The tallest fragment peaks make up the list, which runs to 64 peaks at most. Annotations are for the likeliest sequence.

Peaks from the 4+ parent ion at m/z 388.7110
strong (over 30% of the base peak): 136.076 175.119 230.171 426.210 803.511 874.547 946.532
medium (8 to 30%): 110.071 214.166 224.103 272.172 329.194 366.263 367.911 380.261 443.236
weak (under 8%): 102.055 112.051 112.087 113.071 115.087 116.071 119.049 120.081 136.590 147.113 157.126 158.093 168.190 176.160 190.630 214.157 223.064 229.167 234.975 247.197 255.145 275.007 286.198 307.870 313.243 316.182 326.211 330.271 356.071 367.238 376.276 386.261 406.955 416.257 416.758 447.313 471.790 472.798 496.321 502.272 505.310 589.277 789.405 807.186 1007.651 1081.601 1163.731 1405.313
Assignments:
175.119	y1 +R
272.172	y2 +P
136.590	y2²⁺
329.194	y3 +G
443.236	y4 +N
286.198	b3²⁺ +[TMT6plex]-KGR
416.257	b5²⁺ +PY
946.532	b6 +D
316.182	b6³⁺
158.093	y1-NH3
255.145	y2-NH3
426.210	y4-NH3
589.277	y5-NH3
326.211	b4-NH3²⁺
330.271	a1
112.087	R-NH3 immonium
136.076	Y immonium
230.171	tag ion
416.758	b5²⁺ M+1
Candidates, best first:
1. [TMT6plex]-KGRPYDYNGPR	50%
2. K[TMT6plex]GRPYDYNGPR	45%
The doubt is over which residue is modified.
From protein: Protein disulfide-isomerase A4 (PDIA4, P13667) | Organism: Homo sapiens

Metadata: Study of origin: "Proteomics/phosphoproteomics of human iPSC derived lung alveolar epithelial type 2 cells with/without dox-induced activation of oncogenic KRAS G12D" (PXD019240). The sample under study is from Homo sapiens. The sample: strain: iPSC line with NKX2-1 GFP and SFTPC tdTomato reporters; material: iPSC-derived alveolar epithelial type 2 cells; genotype: doxycycline-inducible KRAS G12D in AAVS1; extract: whole proteome; tmt mix: doxycycline vs vehicle. Protease: trypsin. For these measurements the instrument was Q Exactive HF-X. Multiply charged fragments may be listed at their singly charged m/z, since the data were charge-deconvoluted.